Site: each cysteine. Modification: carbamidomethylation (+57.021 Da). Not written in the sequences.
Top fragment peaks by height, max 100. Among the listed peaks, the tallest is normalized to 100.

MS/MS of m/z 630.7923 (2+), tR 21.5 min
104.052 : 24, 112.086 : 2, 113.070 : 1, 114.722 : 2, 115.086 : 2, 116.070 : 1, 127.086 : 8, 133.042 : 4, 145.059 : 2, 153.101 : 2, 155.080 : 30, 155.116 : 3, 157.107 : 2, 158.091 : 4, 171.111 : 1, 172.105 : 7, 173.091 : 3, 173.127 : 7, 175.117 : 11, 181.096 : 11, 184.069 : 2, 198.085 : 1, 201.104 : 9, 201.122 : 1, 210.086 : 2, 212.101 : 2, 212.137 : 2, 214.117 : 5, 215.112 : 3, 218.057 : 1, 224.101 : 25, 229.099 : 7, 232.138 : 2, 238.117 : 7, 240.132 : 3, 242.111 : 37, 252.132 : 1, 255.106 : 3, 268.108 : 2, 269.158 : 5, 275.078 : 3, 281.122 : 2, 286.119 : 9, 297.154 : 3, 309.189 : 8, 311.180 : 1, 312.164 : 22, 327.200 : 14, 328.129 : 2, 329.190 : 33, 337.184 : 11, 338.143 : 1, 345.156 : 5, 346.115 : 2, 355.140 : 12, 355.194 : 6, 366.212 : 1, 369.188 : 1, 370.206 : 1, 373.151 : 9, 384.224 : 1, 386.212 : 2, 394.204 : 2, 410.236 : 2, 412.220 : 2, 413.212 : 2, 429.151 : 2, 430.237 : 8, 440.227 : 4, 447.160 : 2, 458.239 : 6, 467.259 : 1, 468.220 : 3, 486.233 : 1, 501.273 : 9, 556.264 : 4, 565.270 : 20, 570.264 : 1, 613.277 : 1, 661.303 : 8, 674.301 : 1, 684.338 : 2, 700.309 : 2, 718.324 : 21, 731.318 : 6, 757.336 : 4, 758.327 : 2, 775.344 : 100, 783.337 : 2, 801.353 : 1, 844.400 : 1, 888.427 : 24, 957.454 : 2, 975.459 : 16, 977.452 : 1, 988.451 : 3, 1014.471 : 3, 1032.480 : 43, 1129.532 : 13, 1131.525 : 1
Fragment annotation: {"104.052": "Imm-M", "112.086": "Imm-R-NH3", "127.086": "int PG-CO", "133.042": "Imm-C(cam)", "145.059": "int GS", "155.080": "int PG", "157.107": "y1-H2O", "158.091": "y1-NH3", "171.111": "int IG", "173.091": "int AT", "173.127": "int SI-CO", "175.117": "y1", "201.104": "a2", "201.122": "int SI", "215.112": "y2-NH3", "218.057": "int GC", "224.101": "int PGS-H2O", "229.099": "b2", "232.138": "y2", "242.111": "int PGS", "268.108": "b3-H2O", "275.078": "int GGC", "286.119": "b3", "311.180": "y3-H2O", "312.164": "y3-NH3", "329.190": "y3", "345.156": "a4", "346.115": "int GGCA", "355.140": "b4-H2O", "355.194": "int PGSI", "373.151": "b4", "413.212": "y4-NH3", "430.237": "y4", "458.239": "a5", "468.220": "b5-H2O", "486.233": "b5", "501.273": "y5", "556.264": "y12-H2O²⁺", "565.270": "y12²⁺", "661.303": "y6", "700.309": "y7-H2O", "718.324": "y7", "757.336": "y8-H2O", "775.344": "y8", "888.427": "y9", "957.454": "y10-H2O", "975.459": "y10", "1014.471": "y11-H2O", "1032.480": "y11", "1129.532": "y12"}
First choice: MPGSIGGCATPGR
Probability: 0.99
Formula: C50H85N17O17S2; Monoisotopic mass: 1259.5751 Da; Mass error: -4.0 ppm; Matched intensity: 80%; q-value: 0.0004; Taxon: Streptomyces coelicolor; Observed mass: 1259.570 Da; Residues whose order the peaks leave open: none

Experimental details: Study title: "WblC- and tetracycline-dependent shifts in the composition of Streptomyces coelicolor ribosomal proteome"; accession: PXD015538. Organism of origin: Streptomyces coelicolor A3(2). The sample: strain: A3(2); material: 70S ribosome fraction; genotype: wblC deletion mutant; treatment: tetracycline; dose: 0.25 µg/ml; time: 2 h. Digestion: trypsin. Setup: Q Exactive, HCD.